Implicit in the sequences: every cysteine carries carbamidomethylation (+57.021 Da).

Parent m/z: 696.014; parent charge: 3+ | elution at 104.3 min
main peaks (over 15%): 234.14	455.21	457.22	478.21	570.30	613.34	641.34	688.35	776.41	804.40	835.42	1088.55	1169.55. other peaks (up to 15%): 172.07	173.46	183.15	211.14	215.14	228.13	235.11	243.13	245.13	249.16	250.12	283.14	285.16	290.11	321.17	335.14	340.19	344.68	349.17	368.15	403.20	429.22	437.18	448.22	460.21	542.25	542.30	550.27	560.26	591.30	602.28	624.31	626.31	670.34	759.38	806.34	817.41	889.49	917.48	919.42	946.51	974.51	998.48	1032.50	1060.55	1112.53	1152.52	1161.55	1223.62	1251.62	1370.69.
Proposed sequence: RDGGAIAYLGNYFPLEDSK
Confidence in the match: almost certain
Calculated monoisotopic mass: 2085.0167 Da | Explained intensity: 90% | Precursor neutral mass: 2085.020 Da
What each peak is: 172.07 (internal-GN) | 183.15 (internal-PL-CO) | 211.14 (internal-PL) | 215.14 (internal-LE-CO) | 234.14 (y2) | 235.11 (internal-AY) | 243.13 (internal-LE) | 245.13 (internal-FP) | 285.16 (internal-LGN) | 321.17 (b7++) | 335.14 (internal-GNY) | 340.19 (internal-PLE) | 344.68 (y6++) | 349.17 (y3) | 429.22 (a5) | 448.22 (internal-YLGN) | 455.21 (internal-PLED) | 457.22 (b5) | 460.21 (y4-H2O) | 478.21 (y4) | 542.25 (internal-PLEDS) | 542.30 (a6) | 570.30 (b6) | 591.30 (y5) | 613.34 (a7) | 624.31 (b7-NH3) | 626.31 (b12++) | 641.34 (b7) | 670.34 (y6-H2O) | 688.35 (y6) | 776.41 (a8) | 804.40 (b8) | 817.41 (y7-H2O) | 835.42 (y7) | 889.49 (a9) | 917.48 (b9) | 946.51 (a10) | 974.51 (b10) | 998.48 (y8) | 1060.55 (a11) | 1088.55 (b11) | 1112.53 (y9) | 1152.52 (y10-NH3) | 1169.55 (y10) | 1223.62 (a12) | 1251.62 (b12)

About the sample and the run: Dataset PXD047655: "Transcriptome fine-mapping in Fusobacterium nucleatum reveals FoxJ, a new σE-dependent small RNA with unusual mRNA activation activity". Sampled organism(s): Fusobacterium nucleatum subsp. nucleatum ATCC 23726. Recorded for this sample: strain: ATCC 23726; material: cells; genome: NZ_CP028109.1. Digestion of the proteins employed trypsin. Mass spectrometer Orbitrap Fusion, fragmentation HCD.